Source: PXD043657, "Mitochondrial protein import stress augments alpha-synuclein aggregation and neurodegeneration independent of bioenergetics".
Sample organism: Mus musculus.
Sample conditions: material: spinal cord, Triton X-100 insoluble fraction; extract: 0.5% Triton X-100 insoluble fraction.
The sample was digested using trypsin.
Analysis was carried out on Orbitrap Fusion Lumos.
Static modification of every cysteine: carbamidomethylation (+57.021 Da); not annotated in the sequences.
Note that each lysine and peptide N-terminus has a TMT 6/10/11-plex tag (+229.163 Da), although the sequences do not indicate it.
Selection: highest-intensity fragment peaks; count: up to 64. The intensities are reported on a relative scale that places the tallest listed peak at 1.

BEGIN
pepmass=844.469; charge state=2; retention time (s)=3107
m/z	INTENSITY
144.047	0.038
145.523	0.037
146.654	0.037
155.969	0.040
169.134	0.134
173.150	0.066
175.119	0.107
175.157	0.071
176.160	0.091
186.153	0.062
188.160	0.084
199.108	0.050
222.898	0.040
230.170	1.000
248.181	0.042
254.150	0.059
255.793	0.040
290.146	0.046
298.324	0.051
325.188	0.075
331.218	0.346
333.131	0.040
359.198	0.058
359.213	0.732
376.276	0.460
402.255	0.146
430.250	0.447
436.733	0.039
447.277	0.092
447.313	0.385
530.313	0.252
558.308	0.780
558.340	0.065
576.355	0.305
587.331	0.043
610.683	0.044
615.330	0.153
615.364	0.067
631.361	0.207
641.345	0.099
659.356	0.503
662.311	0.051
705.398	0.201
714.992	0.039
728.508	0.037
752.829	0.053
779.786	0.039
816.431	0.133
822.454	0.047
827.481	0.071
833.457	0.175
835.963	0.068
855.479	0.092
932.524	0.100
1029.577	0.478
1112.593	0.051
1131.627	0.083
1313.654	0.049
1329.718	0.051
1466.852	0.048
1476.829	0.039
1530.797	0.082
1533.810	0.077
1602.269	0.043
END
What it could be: {"EAQTPVQEEAK": 0.99}
Mods: only the fixed ones
Formula: C67[13C]8H124N16[15N]2O25
Calculated mass: 1686.9194 Da
Explained intensity: 75%
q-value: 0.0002
Neutral mass: 1686.923 Da
Order taken from the database: none
Peak annotations: 199.108 = int TP | 230.170 = tag ion | 325.188 = int PVQ | 331.218 = a1 | 359.213 = b1 | 376.276 = y1 | 402.255 = a2 | 430.250 = b2 | 447.313 = y2 | 530.313 = a3 | 558.308 = b3 | 558.340 = y3-18 | 576.355 = y3 | 631.361 = a4 | 641.345 = b4-18 | 659.356 = b4 | 705.398 = y4 | 816.431 = y5-17 | 827.481 = a6 | 833.457 = y5 | 855.479 = b6 | 932.524 = y6 | 1029.577 = y7 | 1329.718 = y10